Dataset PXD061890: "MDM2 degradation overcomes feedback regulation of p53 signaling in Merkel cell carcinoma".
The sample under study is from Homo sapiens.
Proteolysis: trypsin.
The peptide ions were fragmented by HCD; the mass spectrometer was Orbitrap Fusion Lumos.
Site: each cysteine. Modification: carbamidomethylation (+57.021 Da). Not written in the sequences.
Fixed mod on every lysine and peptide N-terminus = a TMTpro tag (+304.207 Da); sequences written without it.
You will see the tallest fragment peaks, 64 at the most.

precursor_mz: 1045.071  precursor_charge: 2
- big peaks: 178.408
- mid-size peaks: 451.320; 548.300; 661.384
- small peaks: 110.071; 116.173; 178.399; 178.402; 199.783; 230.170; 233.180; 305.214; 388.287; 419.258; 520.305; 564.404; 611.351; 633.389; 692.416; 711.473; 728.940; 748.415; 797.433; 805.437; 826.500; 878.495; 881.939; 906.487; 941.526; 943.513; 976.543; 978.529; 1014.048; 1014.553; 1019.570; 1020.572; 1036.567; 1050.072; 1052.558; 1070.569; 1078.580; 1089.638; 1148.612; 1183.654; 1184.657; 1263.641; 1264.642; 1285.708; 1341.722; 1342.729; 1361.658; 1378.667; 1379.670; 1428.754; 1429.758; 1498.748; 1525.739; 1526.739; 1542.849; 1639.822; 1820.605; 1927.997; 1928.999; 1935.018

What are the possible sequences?
NEISGTLEDDFLK
Reliability: near certain, 99%

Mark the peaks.
451.320  y1
548.300  b2
661.384  b3
711.473  y3
826.500  y4
419.258  b1
564.404  y2
906.487  b6
305.214  intact tag
748.415  b4
1378.667  b10
520.305  a2
1148.612  b8
1263.641  b9
1020.572  b7 M+1
633.389  a3
1428.754  y10
1070.569  y6
1019.570  b7
941.526  y5
1184.657  y7 M+1
805.437  b5
1183.654  y7
1341.722  y9
1525.739  b11
1052.558  y6-H2O
878.495  a6